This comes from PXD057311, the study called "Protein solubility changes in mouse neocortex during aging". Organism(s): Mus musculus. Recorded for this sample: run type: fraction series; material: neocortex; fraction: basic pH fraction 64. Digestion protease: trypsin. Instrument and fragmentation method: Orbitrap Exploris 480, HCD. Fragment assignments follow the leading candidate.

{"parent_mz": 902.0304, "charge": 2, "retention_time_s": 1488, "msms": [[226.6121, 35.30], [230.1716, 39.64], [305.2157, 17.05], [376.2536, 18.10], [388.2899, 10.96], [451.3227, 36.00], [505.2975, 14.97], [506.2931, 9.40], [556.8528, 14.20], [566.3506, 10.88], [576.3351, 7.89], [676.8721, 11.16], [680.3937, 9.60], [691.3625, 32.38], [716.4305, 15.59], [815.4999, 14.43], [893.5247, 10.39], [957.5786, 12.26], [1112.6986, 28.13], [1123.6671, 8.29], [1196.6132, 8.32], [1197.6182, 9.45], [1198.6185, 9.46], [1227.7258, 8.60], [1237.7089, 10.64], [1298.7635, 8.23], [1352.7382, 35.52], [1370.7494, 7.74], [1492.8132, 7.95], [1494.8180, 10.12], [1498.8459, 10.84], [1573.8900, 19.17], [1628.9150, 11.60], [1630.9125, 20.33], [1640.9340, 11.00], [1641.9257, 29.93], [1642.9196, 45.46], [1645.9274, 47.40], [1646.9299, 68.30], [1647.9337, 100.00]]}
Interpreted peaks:
m/z 451.3227: y_1 +K[TMTpro]
m/z 566.3506: y_2 +D
m/z 680.3937: y_3 +N
m/z 1112.6986: y_4 +K[TMTpro]
m/z 556.8528: y_4++
m/z 1227.7258: y_5 +D
m/z 1298.7635: y_6 +A
m/z 376.2536: b_1 +[TMTpro]-A
m/z 505.2975: b_2 +E
m/z 576.3351: b_3 +A
m/z 691.3625: b_4 +D
m/z 1123.6671: b_5 +K[TMTpro]
m/z 1237.7089: b_6 +N
m/z 1352.7382: b_7 +D
m/z 676.8721: b_7++
m/z 893.5247: precursor-NH3++
m/z 305.2157: tag ion
Sequences that fit:
1. [TMTpro]-AEADK[TMTpro]NDK[TMTpro]	99%
Modified residues: a TMTpro tag on the N-terminus, a TMTpro tag on K5 and a TMTpro tag on K8 | Chemical formula: C59[13C]21H134N14[15N]6O25 | Precursor mass error: +5.9 ppm | Bonds covered: 7 of 7 | Precursor neutral mass: 1802.046 Da | Residues the ladder does not order: none